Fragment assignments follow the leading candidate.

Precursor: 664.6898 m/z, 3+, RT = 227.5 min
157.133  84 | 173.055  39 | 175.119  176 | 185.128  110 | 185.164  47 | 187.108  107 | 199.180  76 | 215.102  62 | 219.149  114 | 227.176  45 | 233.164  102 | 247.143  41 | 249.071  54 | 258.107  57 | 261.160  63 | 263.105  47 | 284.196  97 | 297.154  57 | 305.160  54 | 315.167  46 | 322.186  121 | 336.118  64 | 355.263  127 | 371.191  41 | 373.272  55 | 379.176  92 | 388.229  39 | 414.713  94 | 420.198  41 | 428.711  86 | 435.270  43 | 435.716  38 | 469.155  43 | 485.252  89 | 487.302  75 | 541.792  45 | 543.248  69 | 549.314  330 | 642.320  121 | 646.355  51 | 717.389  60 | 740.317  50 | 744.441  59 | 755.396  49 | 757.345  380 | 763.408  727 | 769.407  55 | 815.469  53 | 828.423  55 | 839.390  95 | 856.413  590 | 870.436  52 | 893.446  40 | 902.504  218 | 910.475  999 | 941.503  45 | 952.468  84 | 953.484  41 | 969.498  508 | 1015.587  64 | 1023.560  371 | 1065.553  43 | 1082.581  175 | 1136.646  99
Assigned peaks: 175.119 [y1 +R] | 322.186 [y2 +F] | 435.270 [y3 +I] | 549.314 [y4 +N] | 763.408 [y6 +VD] | 910.475 [y7 +F] | 1023.560 [y8 +L] | 1136.646 [y9 +L] | 215.102 [b2 +DV] | 642.320 [b5 +NK(cam)Q] | 757.345 [b6 +D] | 379.176 [b6^2] | 856.413 [b7 +V] | 428.711 [b7^2] | 969.498 [b8 +L] | 485.252 [b8^2] | 1082.581 [b9 +L] | 541.792 [b9^2] | 305.160 [y2-NH3] | 893.446 [y7-NH3] | 740.317 [b6-NH3] | 839.390 [b7-NH3] | 420.198 [b7-NH3^2] | 952.468 [b8-NH3] | 1065.553 [b9-NH3] | 187.108 [a2] | 828.423 [a7] | 941.503 [a8] | 199.180 [LL-CO internal] | 219.149 [FV-CO internal] | 227.176 [LL internal] | 233.164 [LF-CO internal] | 247.143 [FV internal] | 261.160 [LF internal] | 543.248 [NK(cam)QD internal]
Plausible peptides:
1) DVNK(cam)QDVLLFVDNIFR (low)
2) (cam)-DVNKQDVLLFVDNIFR (very low)
The peaks do not settle the modification site.
Observed mass: 1991.048 Da

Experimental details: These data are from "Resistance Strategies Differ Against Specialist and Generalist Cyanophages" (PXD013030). Proteolysis was carried out with trypsin. Instrument: Q Exactive; fragmentation: HCD.